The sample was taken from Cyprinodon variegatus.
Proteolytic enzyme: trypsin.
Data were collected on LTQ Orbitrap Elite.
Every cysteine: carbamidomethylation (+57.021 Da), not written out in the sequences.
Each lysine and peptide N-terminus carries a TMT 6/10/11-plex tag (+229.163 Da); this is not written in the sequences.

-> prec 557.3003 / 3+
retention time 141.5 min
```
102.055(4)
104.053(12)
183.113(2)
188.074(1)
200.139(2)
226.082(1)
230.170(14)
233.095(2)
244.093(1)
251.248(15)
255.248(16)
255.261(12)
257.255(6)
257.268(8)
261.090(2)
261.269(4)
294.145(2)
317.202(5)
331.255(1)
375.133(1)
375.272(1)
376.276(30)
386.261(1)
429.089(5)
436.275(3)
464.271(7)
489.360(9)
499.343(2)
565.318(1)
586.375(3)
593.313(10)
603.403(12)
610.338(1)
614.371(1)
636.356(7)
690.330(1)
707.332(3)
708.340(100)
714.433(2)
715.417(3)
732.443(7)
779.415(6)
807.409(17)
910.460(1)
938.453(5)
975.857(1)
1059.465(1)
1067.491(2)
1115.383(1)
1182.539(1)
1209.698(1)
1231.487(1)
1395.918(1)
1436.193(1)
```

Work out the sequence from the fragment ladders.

The precursor ion at m/z 557.3003 carries charge 3+, so its neutral mass is 1668.879 Da.

The y series goes from the C-terminus, and its starting value is water plus a proton (19.018):
y1 376.276: +357.258 = K(+229.16)
y2 489.360: +113.084 = L/I
y3 603.403: +114.043 = N
y4 732.443: +129.040 = E
Last y ion to whole peptide (MH+): 937.44 = a gap that this step does not resolve

b ions: N-terminus first, starting mass one proton (1.007):
b1 317.202: +316.195 = S with the terminal +229.16
b2 464.271: +147.069 = F
b3 593.313: +129.042 = E
b4 708.340: +115.027 = D
b5 807.409: +99.069 = V
b6 938.453: +131.044 = M
b7 1067.491: +129.038 = E
From the final b ion to the full peptide (MH+, water subtracted): 584.38 = a gap that this step does not resolve

The peptide that matches is SFEDVMENIK, with a calculated mass of 1668.880 Da. Note that the steps do not separate L from I.

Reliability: confident, 99%
Peak labels: 376.276 is y1, 489.360 is y2, 603.403 is y3, 732.443 is y4, 317.202 is b1, 464.271 is b2, 593.313 is b3, 708.340 is b4, 807.409 is b5, 938.453 is b6, 1067.491 is b7, 586.375 is y3-NH3, 714.433 is y4-H2O, 715.417 is y4-NH3, 690.330 is b4-H2O, 436.275 is a2, 565.318 is a3, 779.415 is a5, 910.460 is a6, 226.082 is int. EN-H2O, 233.095 is int. ME-CO, 244.093 is int. EN, 261.090 is int. ME, 375.133 is int. MEN, 102.055 is imm(E), 104.053 is imm(M), 230.170 is cleaved tag